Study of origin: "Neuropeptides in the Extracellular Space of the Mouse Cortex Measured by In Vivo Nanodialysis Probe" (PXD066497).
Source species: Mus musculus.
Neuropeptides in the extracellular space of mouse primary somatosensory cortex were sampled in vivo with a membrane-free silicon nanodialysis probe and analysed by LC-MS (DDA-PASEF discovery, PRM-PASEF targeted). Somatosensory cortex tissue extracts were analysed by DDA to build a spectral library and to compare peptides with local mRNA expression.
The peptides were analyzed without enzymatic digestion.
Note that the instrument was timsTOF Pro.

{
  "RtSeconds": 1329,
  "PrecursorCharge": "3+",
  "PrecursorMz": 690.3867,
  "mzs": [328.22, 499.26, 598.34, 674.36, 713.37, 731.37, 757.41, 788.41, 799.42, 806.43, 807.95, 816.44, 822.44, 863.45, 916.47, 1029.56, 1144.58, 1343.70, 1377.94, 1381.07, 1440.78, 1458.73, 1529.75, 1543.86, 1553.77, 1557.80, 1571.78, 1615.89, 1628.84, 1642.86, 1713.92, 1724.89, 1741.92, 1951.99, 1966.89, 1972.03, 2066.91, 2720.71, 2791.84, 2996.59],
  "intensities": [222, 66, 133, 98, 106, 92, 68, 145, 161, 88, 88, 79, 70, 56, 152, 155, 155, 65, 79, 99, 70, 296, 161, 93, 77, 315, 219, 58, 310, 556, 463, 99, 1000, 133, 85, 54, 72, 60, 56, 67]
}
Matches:
#1 IARFWNQLDKADIAVPLV | very high
Calculated monoisotopic mass: 2068.1469 Da | Mass error: -4.2 ppm | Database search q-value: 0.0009 | Protein match: Microtubule-associated protein 6 (Map6, Q7TSJ2) | Position in protein: 12-29 | Measured neutral mass: 2068.138 Da | Order taken from the database: I1-W5, K10-A11, I13-A14, P16-V18
What each peak is: y3+ +PLV 328.22, b5+ 674.36, b6+ +N 788.41, b7+ +Q 916.47, b8+ +L 1029.56, b9+ +D 1144.58, b11+ +KA 1343.70, b12+ +D 1458.73, b14+ +IA 1642.86, b15+ +V 1741.92, b15-NH3+ 1724.89, a15+ 1713.92